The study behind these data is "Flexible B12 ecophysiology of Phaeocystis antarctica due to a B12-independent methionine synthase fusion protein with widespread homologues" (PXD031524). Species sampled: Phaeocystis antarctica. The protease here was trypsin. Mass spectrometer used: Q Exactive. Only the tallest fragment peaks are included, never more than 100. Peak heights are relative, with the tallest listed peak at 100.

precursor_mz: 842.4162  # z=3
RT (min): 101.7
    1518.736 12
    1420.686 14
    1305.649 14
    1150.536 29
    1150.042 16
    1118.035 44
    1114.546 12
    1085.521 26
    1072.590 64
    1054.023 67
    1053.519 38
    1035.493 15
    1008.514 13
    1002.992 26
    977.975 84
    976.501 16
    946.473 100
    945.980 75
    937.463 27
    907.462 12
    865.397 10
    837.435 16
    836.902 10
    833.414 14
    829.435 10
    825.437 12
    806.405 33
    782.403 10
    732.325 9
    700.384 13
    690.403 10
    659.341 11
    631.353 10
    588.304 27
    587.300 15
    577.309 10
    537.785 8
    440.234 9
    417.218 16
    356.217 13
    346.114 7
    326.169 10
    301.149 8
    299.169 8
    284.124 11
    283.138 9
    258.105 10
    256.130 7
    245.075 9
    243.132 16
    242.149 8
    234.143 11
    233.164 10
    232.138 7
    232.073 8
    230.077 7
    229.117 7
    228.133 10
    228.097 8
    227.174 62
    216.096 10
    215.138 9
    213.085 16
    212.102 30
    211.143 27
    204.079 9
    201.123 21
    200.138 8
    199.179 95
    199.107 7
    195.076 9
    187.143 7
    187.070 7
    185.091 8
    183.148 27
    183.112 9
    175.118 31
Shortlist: {"LLETNPNAFRDM(ox)VTTFLEANGR": "99%"}
Chemical formula: C109H173N31O36S
Calculated monoisotopic mass: 2524.2380 Da
Matched intensity: 46%
From protein: CobN/magnesium chelatase domain-containing protein (PANT1444_LOCUS16358, A0A7S0F2E2)
Protein's organism: Phaeocystis antarctica
Precursor neutral mass: 2524.227 Da
Stretches of unproven order: T4-N5, P6-N7, F9-V13, L17-E18, A19-N20
Annotated peaks: 175.118 [y1]; 199.179 [a2]; 227.174 [b2]; 232.138 [y2]; 283.138 [PNA internal]; 356.217 [b3]; 417.218 [y4]; 659.341 [y6]; 782.403 [b7]; 806.405 [y7]; 836.902 [y14++]; 907.462 [y8]; 945.980 [y17-CH4SO++]; 977.975 [y17++]; 1008.514 [y9]; 1053.519 [y19-CH4SO++]; 1054.023 [y19-CH4SO++ iso1]; 1085.521 [y19++]; 1118.035 [y20-CH4SO++]; 1150.042 [y20++]; 1150.536 [y20++ iso1]